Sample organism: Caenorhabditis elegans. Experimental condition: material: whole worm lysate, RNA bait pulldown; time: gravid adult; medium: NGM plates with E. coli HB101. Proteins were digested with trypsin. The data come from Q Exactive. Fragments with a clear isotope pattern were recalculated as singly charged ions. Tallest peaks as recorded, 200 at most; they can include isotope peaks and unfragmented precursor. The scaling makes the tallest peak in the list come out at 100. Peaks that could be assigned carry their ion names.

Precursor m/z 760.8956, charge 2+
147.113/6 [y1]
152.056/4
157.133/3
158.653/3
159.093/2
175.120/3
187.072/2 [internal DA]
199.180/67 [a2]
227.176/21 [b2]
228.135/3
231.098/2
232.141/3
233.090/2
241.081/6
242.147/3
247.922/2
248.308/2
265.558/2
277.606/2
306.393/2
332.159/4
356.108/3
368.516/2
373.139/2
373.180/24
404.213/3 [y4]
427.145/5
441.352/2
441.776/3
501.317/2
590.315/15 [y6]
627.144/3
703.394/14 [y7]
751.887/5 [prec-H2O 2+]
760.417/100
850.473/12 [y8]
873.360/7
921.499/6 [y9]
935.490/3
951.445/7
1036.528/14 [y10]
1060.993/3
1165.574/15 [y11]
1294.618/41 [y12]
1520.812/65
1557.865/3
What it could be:
1. LIEEDAFLSVDAAK - 99%
Calculated monoisotopic mass: 1519.7770 Da
Mass error: -0.2 ppm
Intensity explained: 44%
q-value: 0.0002
From protein: BUD13 homolog (bud-13, P30640)
Protein positions: 38-51
Protein's organism: Caenorhabditis elegans
Neutral mass: 1519.777 Da